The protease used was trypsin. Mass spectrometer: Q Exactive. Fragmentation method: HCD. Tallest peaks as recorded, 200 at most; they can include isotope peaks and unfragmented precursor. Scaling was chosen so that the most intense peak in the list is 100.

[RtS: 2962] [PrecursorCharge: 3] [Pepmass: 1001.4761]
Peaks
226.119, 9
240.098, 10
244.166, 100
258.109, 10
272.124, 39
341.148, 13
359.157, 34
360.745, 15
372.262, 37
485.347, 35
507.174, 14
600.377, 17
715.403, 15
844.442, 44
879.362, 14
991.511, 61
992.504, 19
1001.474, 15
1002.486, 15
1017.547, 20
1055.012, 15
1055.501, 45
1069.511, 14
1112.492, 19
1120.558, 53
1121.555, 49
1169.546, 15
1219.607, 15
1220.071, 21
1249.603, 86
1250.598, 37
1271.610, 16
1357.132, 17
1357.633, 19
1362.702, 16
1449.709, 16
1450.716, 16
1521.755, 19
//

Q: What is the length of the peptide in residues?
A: 27 residues.

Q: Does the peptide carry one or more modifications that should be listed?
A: No, there is none to report.

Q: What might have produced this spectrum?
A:
  STTSSTTLDSKEDEASIEEFEDDIKPK [secure]

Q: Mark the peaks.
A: 244.166 [y(2)], 272.124 [b(3)-H2O], 359.157 [b(4)-H2O], 372.262 [y(3)], 485.347 [y(4)], 507.174 [FEDD internal], 600.377 [y(5)], 715.403 [y(6)], 844.442 [y(7)], 991.511 [y(8)], 1001.474 [precursor^3], 1055.012 [y(18)^2], 1112.492 [y(19)^2], 1120.558 [y(9)], 1121.555 [y(9) isotope], 1219.607 [y(21)^2], 1249.603 [y(10)], 1250.598 [y(10) isotope], 1357.132 [y(24)^2], 1357.633 [y(24)^2 isotope], 1362.702 [y(11)], 1449.709 [y(12)], 1450.716 [y(12) isotope]

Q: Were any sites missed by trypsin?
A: The count is 1, after K11.